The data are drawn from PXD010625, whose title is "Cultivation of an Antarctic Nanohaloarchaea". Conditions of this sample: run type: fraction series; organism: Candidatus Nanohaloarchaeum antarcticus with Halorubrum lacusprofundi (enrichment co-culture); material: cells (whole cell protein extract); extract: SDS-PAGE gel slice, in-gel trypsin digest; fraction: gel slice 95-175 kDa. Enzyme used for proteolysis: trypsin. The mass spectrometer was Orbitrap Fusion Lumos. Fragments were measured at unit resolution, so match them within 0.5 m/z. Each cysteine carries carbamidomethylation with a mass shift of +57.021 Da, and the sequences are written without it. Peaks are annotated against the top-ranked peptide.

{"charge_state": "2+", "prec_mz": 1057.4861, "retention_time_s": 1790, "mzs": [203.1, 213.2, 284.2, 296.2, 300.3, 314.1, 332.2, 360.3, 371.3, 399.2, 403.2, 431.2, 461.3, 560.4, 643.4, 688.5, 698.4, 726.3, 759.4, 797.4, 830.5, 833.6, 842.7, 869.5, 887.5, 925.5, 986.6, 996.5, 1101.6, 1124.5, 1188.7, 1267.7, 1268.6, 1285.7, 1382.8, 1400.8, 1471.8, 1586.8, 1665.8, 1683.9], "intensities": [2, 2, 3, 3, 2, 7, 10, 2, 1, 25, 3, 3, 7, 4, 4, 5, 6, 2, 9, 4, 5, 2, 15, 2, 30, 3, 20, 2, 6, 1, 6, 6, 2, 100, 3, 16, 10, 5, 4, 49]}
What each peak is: y3 360.3, y4 461.3, y5 560.4, y6 688.5, y7 759.4, y8 830.5, y9 887.5, y10 986.6, y11 1101.6, y12 1188.7, y13 1285.7, y14 1400.8, y15 1471.8, y16 1586.8, y17 1683.9, y17^2 842.7, b3 332.2, b4 431.2, y9-H2O 869.5, y13-H2O 1267.7, y14-H2O 1382.8, y17-H2O 1665.8, y17-H2O^2 833.6, b3-H2O 314.1, a4 403.2
What it could be:
1) (+42.01)-SSDVPDADPSDVGAAQVTNAR (prob. 99%)
Modified residues: acetylation on the N-terminus
Chemical formula: C85H136N26O37
Backbone bonds with an ion: 16 of 20